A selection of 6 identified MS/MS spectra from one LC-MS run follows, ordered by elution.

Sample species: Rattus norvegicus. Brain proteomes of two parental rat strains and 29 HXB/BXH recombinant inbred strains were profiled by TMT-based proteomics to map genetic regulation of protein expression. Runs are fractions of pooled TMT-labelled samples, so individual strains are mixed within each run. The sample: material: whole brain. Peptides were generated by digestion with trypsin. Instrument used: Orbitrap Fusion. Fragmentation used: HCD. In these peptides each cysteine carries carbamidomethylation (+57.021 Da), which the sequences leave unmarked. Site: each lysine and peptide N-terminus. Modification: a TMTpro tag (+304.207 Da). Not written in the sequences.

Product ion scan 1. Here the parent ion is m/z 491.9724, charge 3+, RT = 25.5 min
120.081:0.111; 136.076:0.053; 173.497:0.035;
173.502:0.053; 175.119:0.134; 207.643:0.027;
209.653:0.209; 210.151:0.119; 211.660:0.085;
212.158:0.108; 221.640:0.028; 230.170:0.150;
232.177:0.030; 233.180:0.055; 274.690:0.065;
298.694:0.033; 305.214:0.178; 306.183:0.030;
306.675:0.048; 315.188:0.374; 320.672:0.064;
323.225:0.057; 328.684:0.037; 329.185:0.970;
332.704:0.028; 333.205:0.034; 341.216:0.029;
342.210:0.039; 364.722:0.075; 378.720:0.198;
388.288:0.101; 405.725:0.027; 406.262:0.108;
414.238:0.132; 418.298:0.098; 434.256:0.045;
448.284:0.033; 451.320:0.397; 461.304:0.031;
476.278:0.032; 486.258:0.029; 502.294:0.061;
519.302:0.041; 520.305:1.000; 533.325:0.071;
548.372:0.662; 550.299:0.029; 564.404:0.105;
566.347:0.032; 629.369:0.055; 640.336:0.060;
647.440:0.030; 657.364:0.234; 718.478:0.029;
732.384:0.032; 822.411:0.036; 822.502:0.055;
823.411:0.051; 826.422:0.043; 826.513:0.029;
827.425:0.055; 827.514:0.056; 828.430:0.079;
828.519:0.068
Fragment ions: 451.320 is y_1 +K; 548.372 is y_2 +P; 274.690 is y_2++; 647.440 is y_3 +V; 718.478 is y_4 +A; 406.262 is b_1 +T; 520.305 is b_2 +N; 657.364 is b_3 +H; 329.185 is b_3++; 378.720 is b_4++ +V; 414.238 is b_5++ +A; 502.294 is b_2-H2O; 640.336 is b_3-NH3; 320.672 is b_3-NH3++; 405.725 is b_5-NH3++; 629.369 is a_3; 305.214 is tag ion
Best candidate: TNHVAVPK
Confidence: high, 99%
Elemental formula: C54[13C]14H114N14[15N]4O17
Precursor mass error: -0.5 ppm

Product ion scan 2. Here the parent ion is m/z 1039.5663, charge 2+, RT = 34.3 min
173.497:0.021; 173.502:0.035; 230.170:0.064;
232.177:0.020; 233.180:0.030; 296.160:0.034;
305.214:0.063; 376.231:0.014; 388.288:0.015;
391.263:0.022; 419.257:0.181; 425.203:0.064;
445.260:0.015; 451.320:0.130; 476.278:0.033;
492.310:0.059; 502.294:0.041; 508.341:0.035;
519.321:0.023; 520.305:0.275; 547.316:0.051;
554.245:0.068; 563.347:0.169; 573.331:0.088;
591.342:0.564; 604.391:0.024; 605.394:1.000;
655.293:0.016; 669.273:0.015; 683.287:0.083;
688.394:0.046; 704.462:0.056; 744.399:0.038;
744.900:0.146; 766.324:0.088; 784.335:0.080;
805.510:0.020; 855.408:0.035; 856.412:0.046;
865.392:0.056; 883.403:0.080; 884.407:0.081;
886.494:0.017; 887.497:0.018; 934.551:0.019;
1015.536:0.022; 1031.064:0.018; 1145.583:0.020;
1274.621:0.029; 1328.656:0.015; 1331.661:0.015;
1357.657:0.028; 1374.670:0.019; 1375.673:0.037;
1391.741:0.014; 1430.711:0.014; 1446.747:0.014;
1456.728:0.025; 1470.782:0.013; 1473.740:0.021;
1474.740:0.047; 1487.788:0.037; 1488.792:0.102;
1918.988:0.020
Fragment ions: 451.320 is y_1 +K; 508.341 is y_2 +G; 605.394 is y_3 +P; 704.462 is y_4 +V; 805.510 is y_5 +T; 934.551 is y_6 +E; 1487.788 is y_11; 744.399 is y_11++; 419.257 is b_1 +N; 520.305 is b_2 +T; 591.342 is b_3 +A; 688.394 is b_4 +P; 886.494 is b_6 +PT; 1015.536 is b_7 +E; 1374.670 is b_10 +EET; 1473.740 is b_11 +V; 502.294 is b_2-H2O; 573.331 is b_3-H2O; 391.263 is a_1; 492.310 is a_2; 563.347 is a_3; 296.160 is int PPT; 425.203 is int PPTE; 554.245 is int PPTEE; 683.287 is int PPTEEE; 305.214 is tag ion; 887.497 is b_6 M+1
Best candidate: NTAPPTEEETVPGK
Confidence: high, 99%
Elemental formula: C78[13C]14H150N18[15N]4O31
Precursor mass error: -0.4 ppm

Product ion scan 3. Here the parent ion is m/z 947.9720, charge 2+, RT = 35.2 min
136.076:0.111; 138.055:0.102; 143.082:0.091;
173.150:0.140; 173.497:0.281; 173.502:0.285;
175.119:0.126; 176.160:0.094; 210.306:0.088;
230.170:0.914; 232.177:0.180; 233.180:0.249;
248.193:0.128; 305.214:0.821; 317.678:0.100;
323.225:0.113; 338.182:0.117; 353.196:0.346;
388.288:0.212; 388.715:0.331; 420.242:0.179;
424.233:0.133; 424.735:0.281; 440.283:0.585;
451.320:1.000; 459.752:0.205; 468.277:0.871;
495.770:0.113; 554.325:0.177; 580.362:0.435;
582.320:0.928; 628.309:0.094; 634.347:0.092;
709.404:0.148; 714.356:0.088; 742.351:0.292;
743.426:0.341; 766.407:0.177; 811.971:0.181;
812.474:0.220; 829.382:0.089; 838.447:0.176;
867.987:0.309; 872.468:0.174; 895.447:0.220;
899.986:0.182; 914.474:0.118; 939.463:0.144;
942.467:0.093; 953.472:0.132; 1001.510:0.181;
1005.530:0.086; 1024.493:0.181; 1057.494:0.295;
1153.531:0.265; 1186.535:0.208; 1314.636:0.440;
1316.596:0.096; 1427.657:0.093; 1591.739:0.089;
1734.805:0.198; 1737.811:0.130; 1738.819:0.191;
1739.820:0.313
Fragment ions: 451.320 is y_1 +K; 580.362 is y_2 +E; 709.404 is y_3 +E; 838.447 is y_4 +E; 953.472 is y_5 +D; 1427.657 is y_9; 468.277 is b_1 +Y; 628.309 is b_2 +C; 742.351 is b_3 +N; 829.382 is b_4 +S; 942.467 is b_5 +L; 1057.494 is b_6 +D; 1186.535 is b_7 +E; 440.283 is a_1; 714.356 is a_3; 914.474 is a_5; 939.463 is precursor-NH3++; 136.076 is immonium Y; 305.214 is tag ion
Best candidate: YCNSLDEEEK
Confidence: high, 99%
Elemental formula: C68[13C]14H129N15[15N]4O29S
Precursor mass error: +1.0 ppm

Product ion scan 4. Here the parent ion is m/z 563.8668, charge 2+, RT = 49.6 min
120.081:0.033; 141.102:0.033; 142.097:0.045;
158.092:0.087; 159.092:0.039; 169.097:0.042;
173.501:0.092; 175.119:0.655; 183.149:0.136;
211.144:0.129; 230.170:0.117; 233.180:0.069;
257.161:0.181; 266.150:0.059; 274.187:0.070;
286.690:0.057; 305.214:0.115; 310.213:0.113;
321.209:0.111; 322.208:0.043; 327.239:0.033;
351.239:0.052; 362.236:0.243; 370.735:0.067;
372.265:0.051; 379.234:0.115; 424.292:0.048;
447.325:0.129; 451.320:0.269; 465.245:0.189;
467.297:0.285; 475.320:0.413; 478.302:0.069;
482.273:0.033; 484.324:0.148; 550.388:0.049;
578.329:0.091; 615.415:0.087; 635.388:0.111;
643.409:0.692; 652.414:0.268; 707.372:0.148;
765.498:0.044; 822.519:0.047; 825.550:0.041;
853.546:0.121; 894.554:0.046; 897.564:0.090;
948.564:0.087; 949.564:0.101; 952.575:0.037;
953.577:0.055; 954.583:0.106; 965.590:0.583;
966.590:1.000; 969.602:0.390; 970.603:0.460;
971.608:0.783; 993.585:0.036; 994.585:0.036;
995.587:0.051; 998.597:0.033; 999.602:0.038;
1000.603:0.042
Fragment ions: 175.119 is y_1 +R; 274.187 is y_2 +V; 484.324 is y_4 +PI; 652.414 is y_6 +PA; 765.498 is y_7 +L; 362.236 is b_1 +G; 475.320 is b_2 +L; 643.409 is b_4 +PA; 853.546 is b_6 +PI; 158.092 is y_1-NH3; 257.161 is y_2-NH3; 467.297 is y_4-NH3; 635.388 is y_6-NH3; 447.325 is a_2; 615.415 is a_4; 825.550 is a_6; 266.150 is int PAP; 310.213 is int PIV; 379.234 is int LPAP; 478.302 is int PAPIV; 305.214 is tag ion
Best candidate: GLPAPIVR
Confidence: high, 98%
Elemental formula: C46[13C]7H92N12[15N]2O12
Precursor mass error: -0.4 ppm

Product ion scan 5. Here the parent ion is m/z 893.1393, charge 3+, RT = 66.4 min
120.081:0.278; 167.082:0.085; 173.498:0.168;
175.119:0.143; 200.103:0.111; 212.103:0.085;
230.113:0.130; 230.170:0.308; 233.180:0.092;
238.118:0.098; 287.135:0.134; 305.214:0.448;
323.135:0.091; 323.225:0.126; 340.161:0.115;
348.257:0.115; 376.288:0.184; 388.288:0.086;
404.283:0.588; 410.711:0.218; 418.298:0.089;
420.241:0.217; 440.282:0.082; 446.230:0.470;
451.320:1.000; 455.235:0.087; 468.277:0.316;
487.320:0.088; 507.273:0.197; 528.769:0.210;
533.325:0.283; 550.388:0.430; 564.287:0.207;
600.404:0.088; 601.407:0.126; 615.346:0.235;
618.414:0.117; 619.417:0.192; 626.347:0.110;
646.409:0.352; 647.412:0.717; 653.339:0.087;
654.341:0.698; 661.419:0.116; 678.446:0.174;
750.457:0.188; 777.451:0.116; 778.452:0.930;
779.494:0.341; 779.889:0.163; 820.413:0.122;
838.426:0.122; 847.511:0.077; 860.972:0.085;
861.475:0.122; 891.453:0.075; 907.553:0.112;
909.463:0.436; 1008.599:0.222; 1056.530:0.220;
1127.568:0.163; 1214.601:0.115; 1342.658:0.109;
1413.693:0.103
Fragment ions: 451.320 is y_1 +K; 550.388 is y_2 +V; 678.446 is y_3 +Q; 779.494 is y_4 +T; 907.553 is y_5 +Q; 1008.599 is y_6 +T; 420.241 is b_1 +D; 507.273 is b_2 +S; 654.341 is b_3 +F; 838.426 is b_5 +PS; 909.463 is b_6 +A; 1056.530 is b_7 +F; 1127.568 is b_8 +A; 1214.601 is b_9 +S; 1342.658 is b_11 +GA; 1413.693 is b_12 +A; 661.419 is y_3-NH3; 820.413 is b_5-H2O; 891.453 is b_6-H2O; 626.347 is a_3; 200.103 is int GAA; 287.135 is int ASGA; 120.081 is immonium F; 305.214 is tag ion
Best candidate: DSFPSAFASGAAQQTQTQVK
Confidence: high, 99%
Elemental formula: C105[13C]14H187N27[15N]4O38
Precursor mass error: -1.6 ppm

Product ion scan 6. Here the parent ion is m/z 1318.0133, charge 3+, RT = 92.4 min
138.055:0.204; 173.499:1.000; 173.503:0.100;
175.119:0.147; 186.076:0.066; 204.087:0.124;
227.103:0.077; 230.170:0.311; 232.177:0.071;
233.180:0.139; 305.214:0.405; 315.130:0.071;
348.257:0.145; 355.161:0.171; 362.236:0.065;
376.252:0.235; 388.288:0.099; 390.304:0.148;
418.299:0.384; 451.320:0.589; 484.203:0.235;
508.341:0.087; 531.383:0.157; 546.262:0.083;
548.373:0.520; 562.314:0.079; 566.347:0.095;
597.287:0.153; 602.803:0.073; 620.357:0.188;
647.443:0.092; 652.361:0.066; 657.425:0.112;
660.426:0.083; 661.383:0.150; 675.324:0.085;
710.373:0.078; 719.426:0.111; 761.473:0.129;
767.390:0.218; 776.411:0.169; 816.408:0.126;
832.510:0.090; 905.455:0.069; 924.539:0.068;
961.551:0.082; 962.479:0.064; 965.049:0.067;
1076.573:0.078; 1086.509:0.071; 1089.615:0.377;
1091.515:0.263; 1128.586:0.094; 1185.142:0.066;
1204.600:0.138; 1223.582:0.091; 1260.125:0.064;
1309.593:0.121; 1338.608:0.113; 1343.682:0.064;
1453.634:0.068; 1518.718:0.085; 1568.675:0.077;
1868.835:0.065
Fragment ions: 451.320 is y_1 +K; 548.373 is y_2 +P; 647.443 is y_3 +V; 362.236 is b_1 +G; 562.314 is b_3 +EA; 661.383 is b_4 +V; 776.411 is b_5 +D; 905.455 is b_6 +E; 962.479 is b_7 +G; 1091.515 is b_8 +E; 1204.600 is b_9 +I; 1518.718 is b_12 +AEN; 315.130 is int AEN; 355.161 is int PEQ; 484.203 is int PEQE; 597.287 is int PEQEI; 710.373 is int PEQEIL; 305.214 is tag ion
Best candidate: GEAVDEGEIAENLPEQEILIQSVCETM(+15.99)VPK
Confidence: fairly high, 90%
Elemental formula: C157[13C]14H281N37[15N]4O60S2
Precursor mass error: +4.8 ppm